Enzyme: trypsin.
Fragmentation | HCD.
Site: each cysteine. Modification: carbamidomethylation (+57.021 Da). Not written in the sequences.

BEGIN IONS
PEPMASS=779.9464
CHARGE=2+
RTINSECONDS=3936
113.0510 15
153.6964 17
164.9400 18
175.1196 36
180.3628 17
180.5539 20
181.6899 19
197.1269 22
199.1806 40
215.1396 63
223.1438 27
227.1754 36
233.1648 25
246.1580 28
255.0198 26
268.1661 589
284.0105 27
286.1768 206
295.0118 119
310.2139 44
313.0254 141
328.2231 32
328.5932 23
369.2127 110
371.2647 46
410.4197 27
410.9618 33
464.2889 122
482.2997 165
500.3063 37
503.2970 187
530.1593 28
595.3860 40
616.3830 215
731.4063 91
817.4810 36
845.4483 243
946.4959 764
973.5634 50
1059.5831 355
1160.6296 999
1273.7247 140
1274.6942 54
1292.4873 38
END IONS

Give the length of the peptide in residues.
15 residues.

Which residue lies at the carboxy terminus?
R = arginine.

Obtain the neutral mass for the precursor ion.
The calculation (m/z − 1.00728) × 2 returns 1557.878 Da.

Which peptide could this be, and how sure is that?
  ATLITITNN[Deamidated]IGSIAR, 98%

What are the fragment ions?
1160.6296 is y11, 946.4959 is y9, 268.1661 is b3-H2O, 1059.5831 is y10, 845.4483 is y8, 616.3830 is y6, 286.1768 is b3, 503.2970 is y5, 482.2997 is b5-H2O, 1273.7247 is y12, 731.4063 is y7, 215.1396 is internal TL, 310.2139 is internal TLI-H2O, 595.3860 is b6-H2O, 199.1806 is internal LI-CO, 500.3063 is b5, 175.1196 is y1, 227.1754 is internal LI, 328.2231 is internal TLI, 246.1580 is y2, 197.1269 is internal TL-H2O

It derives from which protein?
Pantothenate kinase 2, mitochondrial (PANK2, Q9BZ23), residues 492 to 506.

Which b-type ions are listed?
b3 and b5.

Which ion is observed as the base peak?
It is y11 at m/z 1160.6296: the last 11 residues (TITNNIGSIAR), charge 1+.

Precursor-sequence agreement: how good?
The calculated m/z is 779.9436, so the error is +3.6 ppm.